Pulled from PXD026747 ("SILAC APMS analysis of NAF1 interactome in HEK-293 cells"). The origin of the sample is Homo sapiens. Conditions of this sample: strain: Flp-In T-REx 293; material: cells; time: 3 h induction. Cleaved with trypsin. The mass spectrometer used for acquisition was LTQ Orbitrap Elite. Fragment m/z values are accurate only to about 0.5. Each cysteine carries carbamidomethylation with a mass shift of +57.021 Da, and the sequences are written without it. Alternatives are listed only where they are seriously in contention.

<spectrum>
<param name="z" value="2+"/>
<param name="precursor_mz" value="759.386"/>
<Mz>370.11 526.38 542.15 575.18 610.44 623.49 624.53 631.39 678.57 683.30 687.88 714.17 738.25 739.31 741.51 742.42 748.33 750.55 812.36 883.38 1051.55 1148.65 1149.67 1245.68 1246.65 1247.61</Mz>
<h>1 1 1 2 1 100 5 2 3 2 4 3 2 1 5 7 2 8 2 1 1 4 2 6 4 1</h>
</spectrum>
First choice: GSQPPPAAESQSSLR[Label:13C(6)], probability 90%
Formula: C56[13C]6H102N20O24
Monoisotopic mass: 1516.7577 Da
Bond coverage: 4 of 14
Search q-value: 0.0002
Protein: Band 4.1-like protein 2 (EPB41L2, O43491)
Protein positions: 46-60
Peak labels: b4 at 370.11, y12 2+ at 623.49, y6 at 683.30, parent-H2O 2+ at 750.55, y7 at 812.36, y11 at 1148.65, y11 iso1 at 1149.67, y12 at 1245.68, y12 iso1 at 1246.65